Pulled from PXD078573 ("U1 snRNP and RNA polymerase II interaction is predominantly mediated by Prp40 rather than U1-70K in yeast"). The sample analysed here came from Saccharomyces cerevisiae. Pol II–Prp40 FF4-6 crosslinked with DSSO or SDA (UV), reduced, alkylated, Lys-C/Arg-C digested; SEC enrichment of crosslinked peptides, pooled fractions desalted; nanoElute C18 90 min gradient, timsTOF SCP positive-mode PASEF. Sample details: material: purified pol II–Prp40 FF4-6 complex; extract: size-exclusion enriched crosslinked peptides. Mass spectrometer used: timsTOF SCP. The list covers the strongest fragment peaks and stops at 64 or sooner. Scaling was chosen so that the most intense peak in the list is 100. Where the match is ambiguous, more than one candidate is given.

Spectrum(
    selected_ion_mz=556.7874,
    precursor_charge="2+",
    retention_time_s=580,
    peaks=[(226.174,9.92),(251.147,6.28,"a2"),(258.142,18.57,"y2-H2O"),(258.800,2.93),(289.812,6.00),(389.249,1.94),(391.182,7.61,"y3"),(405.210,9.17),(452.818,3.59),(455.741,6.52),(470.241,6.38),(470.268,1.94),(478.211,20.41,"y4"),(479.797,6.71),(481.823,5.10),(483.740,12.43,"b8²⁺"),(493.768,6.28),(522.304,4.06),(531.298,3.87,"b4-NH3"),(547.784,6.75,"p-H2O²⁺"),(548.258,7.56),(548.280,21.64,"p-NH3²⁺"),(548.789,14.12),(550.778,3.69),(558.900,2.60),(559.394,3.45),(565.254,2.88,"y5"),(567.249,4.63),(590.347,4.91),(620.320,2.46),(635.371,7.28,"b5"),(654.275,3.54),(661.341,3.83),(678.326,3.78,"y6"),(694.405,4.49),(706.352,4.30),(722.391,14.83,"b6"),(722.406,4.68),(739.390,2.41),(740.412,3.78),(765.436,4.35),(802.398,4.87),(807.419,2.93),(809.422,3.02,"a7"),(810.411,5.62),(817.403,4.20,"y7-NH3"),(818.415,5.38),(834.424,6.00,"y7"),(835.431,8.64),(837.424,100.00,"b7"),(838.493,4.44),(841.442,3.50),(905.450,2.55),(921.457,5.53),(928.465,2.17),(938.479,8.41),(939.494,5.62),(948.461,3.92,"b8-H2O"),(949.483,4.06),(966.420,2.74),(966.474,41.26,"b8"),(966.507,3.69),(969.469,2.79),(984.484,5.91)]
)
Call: [Formyl]-HIRLSSDEK 85%
Calculated mass: 1111.5622 Da | Error: -1.7 ppm | Bonds covered: 7 of 8 | Protein's organism: Saccharomyces cerevisiae | Precursor neutral mass: 1111.560 Da